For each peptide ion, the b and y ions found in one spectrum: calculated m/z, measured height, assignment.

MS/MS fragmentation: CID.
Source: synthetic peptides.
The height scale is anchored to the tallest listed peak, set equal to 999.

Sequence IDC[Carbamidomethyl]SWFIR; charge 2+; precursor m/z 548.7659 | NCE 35
175.119 114 y1
229.118 208 b2
288.203 308 y2
311.179 12 y4 2+
354.695 41 y5 2+
389.149 204 b3
435.271 999 y3
476.181 80 b4
492.224 150 y7 2+
621.351 322 y4
662.260 111 b5
708.383 452 y5
809.329 102 b6
868.413 759 y6
922.413 149 b7
983.440 355 y7

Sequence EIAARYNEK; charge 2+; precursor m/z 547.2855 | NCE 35
243.134 84 b2
271.158 14 b5 2+
276.155 46 y2
277.134 8 y4 2+
314.171 10 b3
352.690 12 b6 2+
355.185 25 y5 2+
390.198 76 y3
426.222 312 y7 2+
474.233 57 b8 2+
482.764 381 y8 2+
541.309 104 b5
553.262 27 y4
704.373 56 b6
709.363 93 y5
780.400 150 y6
818.416 166 b7
851.437 633 y7
947.458 999 b8
964.521 229 y8

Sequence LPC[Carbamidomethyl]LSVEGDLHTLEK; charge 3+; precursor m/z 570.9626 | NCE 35
211.144 53 b2
276.155 22 y2
314.177 76 y5 2+
370.719 532 y6 2+
371.175 532 b3
389.239 26 y3
428.232 30 y7 2+
456.743 263 y8 2+
484.259 68 b4
490.287 187 y4
521.264 109 y9 2+
571.291 3 b5
611.300 76 b11 2+
614.314 409 y11 2+
627.346 205 y5
661.824 137 b12 2+
670.856 264 y12 2+
718.366 38 b13 2+
740.430 58 y6
750.872 999 y13 2+
782.887 295 b14 2+
799.398 980 y14 2+
799.402 980 b7
855.457 36 y7
856.423 32 b8
912.479 159 y8
971.450 244 b9
1041.521 78 y9
1084.534 28 b10
1140.589 6 y10
1221.593 2 b11
1227.622 47 y11
1322.641 4 b12
1340.706 4 y12

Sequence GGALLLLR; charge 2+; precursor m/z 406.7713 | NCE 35
115.050 1 b2
175.119 189 y1
186.087 144 b3
257.689 2 y4 2+
288.203 365 y2
299.171 527 b4
314.231 57 y5 2+
349.750 128 y6 2+
378.261 8 y7 2+
401.287 694 y3
412.255 240 b5
514.371 999 y4
525.340 336 b6
627.455 197 y5
638.424 169 b7
698.492 22 y6

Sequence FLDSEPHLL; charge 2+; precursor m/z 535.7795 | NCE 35
240.152 1 y4 2+
245.186 10 y2
261.160 286 b2
348.190 23 y6 2+
376.187 121 b3
382.245 15 y3
413.690 12 b7 2+
462.245 14 y8 2+
463.219 39 b4
470.232 90 b8 2+
479.298 467 y4
592.261 133 b5
608.340 49 y5
689.314 3 b6
695.372 158 y6
810.399 999 y7
826.373 20 b7
923.483 31 y8
939.457 8 b8

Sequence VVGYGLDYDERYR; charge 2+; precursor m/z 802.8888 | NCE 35
256.166 31 b3
338.182 172 y2
419.229 31 b4
451.212 461 y6 2+
476.250 52 b5
494.283 228 y3
508.725 57 y7 2+
565.267 52 y8 2+
589.334 69 b6
593.778 131 y9 2+
623.326 999 y4
634.301 11 b11 2+
675.310 178 y10 2+
703.820 788 y11 2+
704.361 788 b7
738.353 67 y5
753.355 180 y12 2+
867.425 48 b8
901.416 866 y6
982.452 256 b9
1016.443 56 y7
1111.494 52 b10
1129.527 15 y8
1186.549 40 y9
1267.595 99 b11
1349.612 10 y10
1406.634 32 y11
1430.659 105 b12
1505.702 2 y12

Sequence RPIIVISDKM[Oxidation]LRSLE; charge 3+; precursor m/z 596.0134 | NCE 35
184.126 3 b3 2+
240.668 10 b4 2+
254.161 20 b2
261.145 35 y2
290.202 50 b5 2+
309.184 8 y5 2+
346.745 64 b6 2+
348.177 17 y3
367.245 59 b3
382.702 55 y6 2+
390.261 62 b7 2+
446.750 809 y7 2+
480.329 545 b4
504.263 415 y8 2+
504.278 415 y4
511.821 43 b9 2+
547.779 546 y9 2+
579.398 870 b5
585.339 54 b10 2+
604.321 46 y10 2+
617.362 599 y5
641.881 50 b11 2+
653.855 33 y11 2+
692.482 638 b6
710.397 72 y12 2+
719.932 113 b12 2+
763.448 76 b13 2+
764.397 812 y6
779.514 326 b7
815.466 455 y14 2+
819.990 323 b14 2+
892.492 115 y7
894.541 999 b8
1007.519 89 y8
1022.636 218 b9
1094.551 163 y9
1169.671 1 b10
1207.635 32 y10
1282.755 1 b11
1306.703 10 y11
1419.788 2 y12
1629.924 1 y14

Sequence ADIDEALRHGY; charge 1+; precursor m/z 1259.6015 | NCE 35
376.162 14 y3
415.182 1 b4
532.263 11 y4
544.225 5 b5
615.262 11 b6
645.347 9 y5
716.384 118 y6
728.346 11 b7
845.426 515 y7
884.447 103 b8
960.453 19 y8
1021.506 21 b9
1073.537 999 y9
1078.528 33 b10
1188.564 6 y10

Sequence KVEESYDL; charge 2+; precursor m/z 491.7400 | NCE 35
228.171 31 b2
247.129 278 y2
287.148 1 b5 2+
357.213 172 b3
368.679 9 b6 2+
410.192 75 y3
426.193 193 b7 2+
486.256 14 b4
497.224 29 y4
573.288 111 b5
626.267 153 y5
736.351 506 b6
755.309 51 y6
851.378 999 b7
854.378 18 y7

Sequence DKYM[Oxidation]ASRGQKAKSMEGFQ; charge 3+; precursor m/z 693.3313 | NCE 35
204.100 2 b3 2+
244.129 35 b2
294.145 30 y2
313.136 4 b5 2+
351.166 12 y3
356.652 8 b6 2+
407.193 35 b3
434.703 9 b7 2+
449.210 5 y8 2+
463.213 19 b8 2+
480.209 11 y4
513.258 19 y9 2+
527.243 44 b9 2+
554.228 35 b4
577.287 32 y10 2+
591.290 52 b10 2+
611.249 111 y5
625.265 43 b5
626.809 94 b11 2+
683.848 414 y12 2+
698.281 16 y6
712.297 16 b6
727.364 56 y13 2+
734.372 31 b13 2+
762.883 115 y14 2+
799.893 69 b14 2+
826.376 36 y7
836.401 143 y15 2+
864.414 185 b15 2+
868.398 33 b7
892.925 77 b16 2+
897.413 53 y8
917.932 481 y16 2+
966.459 999 b17 2+
981.980 11 y17 2+
1025.508 20 y9
1053.478 14 b9
1153.567 3 y10
1181.573 14 b10
1210.589 5 y11
1252.610 5 b11
1380.705 1 b12
1467.737 1 b13
1524.759 1 y14
1727.820 1 b15

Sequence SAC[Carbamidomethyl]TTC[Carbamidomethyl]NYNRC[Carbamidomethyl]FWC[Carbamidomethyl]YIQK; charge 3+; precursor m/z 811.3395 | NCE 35
275.171 13 y2
276.163 10 y4 2+
319.107 45 b3
356.178 16 y5 2+
388.255 22 y3
420.155 32 b4
449.218 18 y6 2+
521.202 20 b5
522.752 51 y7 2+
551.319 72 y4
602.768 29 y8 2+
614.745 40 b10 2+
680.818 119 y9 2+
681.233 121 b6
711.349 233 y5
737.840 318 y10 2+
768.295 286 b12 2+
795.276 44 b7
819.371 40 y11 2+
861.335 117 b13 2+
876.393 199 y12 2+
897.429 282 y6
941.350 90 b14 2+
956.408 435 y13 2+
958.339 29 b8
1006.932 607 y14 2+
1022.881 60 b15 2+
1044.497 81 y7
1057.456 999 y15 2+
1072.382 23 b9
1137.471 604 y16 2+
1204.528 53 y8
1228.483 13 b10
1360.629 6 y9
1388.514 11 b11
1474.672 26 y10
1535.582 6 b12
1721.662 6 b13
1751.778 1 y12